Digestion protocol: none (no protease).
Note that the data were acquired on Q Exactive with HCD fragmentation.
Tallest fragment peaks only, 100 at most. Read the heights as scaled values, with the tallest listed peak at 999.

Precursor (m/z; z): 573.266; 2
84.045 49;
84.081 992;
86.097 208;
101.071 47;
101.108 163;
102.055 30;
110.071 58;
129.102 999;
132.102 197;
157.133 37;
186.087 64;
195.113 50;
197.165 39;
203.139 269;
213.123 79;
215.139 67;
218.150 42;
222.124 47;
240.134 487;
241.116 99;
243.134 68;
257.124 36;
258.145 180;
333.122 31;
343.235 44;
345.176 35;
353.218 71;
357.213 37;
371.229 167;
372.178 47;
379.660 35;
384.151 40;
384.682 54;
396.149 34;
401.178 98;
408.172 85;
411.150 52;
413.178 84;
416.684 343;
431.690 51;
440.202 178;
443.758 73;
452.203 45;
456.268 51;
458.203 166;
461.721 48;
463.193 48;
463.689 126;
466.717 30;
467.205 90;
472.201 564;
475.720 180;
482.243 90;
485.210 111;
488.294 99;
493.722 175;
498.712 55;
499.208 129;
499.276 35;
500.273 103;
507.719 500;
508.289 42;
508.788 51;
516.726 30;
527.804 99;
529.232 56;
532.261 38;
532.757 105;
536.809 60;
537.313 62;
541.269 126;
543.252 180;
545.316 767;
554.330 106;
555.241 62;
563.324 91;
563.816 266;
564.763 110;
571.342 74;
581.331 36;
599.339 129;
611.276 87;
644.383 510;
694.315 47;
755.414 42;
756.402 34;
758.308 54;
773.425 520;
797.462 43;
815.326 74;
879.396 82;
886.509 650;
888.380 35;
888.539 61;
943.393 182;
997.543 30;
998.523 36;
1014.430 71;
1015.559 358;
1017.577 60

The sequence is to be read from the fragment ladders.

Precursor m/z = 573.266, charge = 2+, neutral mass = 1144.517 Da.

From a start of water plus a proton (19.018), the y ions read from the C-terminal end:
y1 132.102: +113.084 = L/I
y2 203.139: +71.037 = A
y 888.380: +685.241 = an open gap
The whole peptide (MH+) lies 257.14 above the last y ion, matching maybe E + K, or R + T; order not shown

b ladder from the N-terminus, baseline proton = 1.007:
b2 258.145: +257.138 = maybe E + K, or R + T; order not shown
b3 345.176: +87.031 = S
b5 611.276: +266.100 = maybe E + H; order not shown
b6 758.308: +147.032 = M(+15.99)
b7 815.326: +57.018 = G
b8 943.393: +128.067 = Q
b9 1014.430: +71.037 = A
Delta (MH+ - H2O - last b): 113.08 = L/I

Partial sequence: {257.138}S{266.100}M(+15.99)GQAL. Each L may be isoleucine.

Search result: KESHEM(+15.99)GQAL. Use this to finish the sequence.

KE accounts for the 257.138 gap (calc. 257.138).
HE accounts for the 266.100 gap (calc. 266.102).
Peptide mass: 1144.518 Da (calculated).

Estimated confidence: very high
Assignments: immonium E-H2O 84.045, immonium K-NH3 84.081, immonium L/I 86.097, immonium Q 101.071, a1 101.108, immonium E 102.055, immonium H 110.071, y1 132.102, y2 203.139, b2-H2O 240.134, b2-NH3 241.116, internal-GQA 257.124, b2 258.145, internal-M(+15.99)GQ 333.122, b3 345.176, b6(2+) 379.660, y7(2+) 401.178, b7(2+) 408.172, b8-H2O(2+) 463.193, b8-NH3(2+) 463.689, b8(2+) 472.201, b9-H2O(2+) 498.712, b9-NH3(2+) 499.208, b9(2+) 507.719, parent-CH4SO(2+) 541.269, b5 611.276, b6-CH4SO 694.315, b6 758.308, b7 815.326, b8-CH4SO 879.396, y8 888.380, b8 943.393, b9 1014.430
Probable co-eluting peptide: KEIEVGGGRKA/2 at m/z 572.33, with y2 218.150, b3 371.229, y5 488.294, b4 500.273, y6 545.316, b5 599.339, y7 644.383, y8 773.425, y9 886.509